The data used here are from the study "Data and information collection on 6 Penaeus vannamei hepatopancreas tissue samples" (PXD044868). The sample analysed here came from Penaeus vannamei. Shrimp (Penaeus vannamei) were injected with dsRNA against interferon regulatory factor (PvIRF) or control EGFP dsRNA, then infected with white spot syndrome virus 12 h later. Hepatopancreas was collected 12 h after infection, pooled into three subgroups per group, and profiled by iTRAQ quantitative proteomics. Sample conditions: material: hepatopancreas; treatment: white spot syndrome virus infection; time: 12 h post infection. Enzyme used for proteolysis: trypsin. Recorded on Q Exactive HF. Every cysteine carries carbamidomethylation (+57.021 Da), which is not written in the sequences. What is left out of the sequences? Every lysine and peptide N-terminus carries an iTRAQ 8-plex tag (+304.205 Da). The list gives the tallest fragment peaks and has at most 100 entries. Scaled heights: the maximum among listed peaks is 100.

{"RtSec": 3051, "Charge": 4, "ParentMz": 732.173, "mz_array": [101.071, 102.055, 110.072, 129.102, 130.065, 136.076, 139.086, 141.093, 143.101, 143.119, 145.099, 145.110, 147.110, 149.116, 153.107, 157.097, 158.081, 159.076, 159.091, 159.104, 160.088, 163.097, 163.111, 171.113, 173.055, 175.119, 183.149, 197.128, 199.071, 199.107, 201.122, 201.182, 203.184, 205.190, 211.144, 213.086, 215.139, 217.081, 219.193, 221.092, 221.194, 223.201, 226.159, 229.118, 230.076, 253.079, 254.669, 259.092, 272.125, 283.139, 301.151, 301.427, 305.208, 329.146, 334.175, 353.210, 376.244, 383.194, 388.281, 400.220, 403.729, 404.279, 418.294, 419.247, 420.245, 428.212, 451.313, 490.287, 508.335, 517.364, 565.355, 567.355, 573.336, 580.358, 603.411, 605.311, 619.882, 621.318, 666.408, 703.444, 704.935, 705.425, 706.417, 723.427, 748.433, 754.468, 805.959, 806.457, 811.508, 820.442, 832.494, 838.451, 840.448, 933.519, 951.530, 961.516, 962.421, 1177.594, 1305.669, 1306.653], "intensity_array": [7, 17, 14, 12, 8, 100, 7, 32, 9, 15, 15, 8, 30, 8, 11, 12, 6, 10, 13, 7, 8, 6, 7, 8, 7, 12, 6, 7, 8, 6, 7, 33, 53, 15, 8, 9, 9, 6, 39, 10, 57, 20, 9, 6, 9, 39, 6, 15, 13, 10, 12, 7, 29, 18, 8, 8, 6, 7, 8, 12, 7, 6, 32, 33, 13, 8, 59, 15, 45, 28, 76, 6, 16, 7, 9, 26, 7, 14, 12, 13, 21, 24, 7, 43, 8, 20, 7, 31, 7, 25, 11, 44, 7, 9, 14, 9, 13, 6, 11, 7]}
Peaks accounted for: 101.071 = imm(Q), 102.055 = imm(E), 159.091 = imm(W), 226.159 = y1++, 403.729 = y4++, 418.294 = b1, 451.313 = y1, 517.364 = b2, 580.358 = y2, 619.882 = y5++, 703.444 = b3, 704.935 = y7++, 754.468 = y8++, 806.457 = y4, 832.494 = b4, 961.516 = b5, 1177.594 = b7, 1305.669 = b8
Candidates:
1) IVWEESEQIVGLKPEEK, almost certain, 99%
Modified residues: only the fixed ones
Formula: C112[13C]21H217N30[15N]3O39
Calculated monoisotopic mass: 2924.6627 Da
Share of listed intensity explained: 19%
Backbone bonds with an ion: 13 of 16
Source protein: Retinol dehydrogenase 14 (C7M84_012079, A0A3R7M0M2)
Position in protein: 168-184
Observed mass: 2924.663 Da
Residues the ladder does not order: S6-E7, G11-L12, P14-E15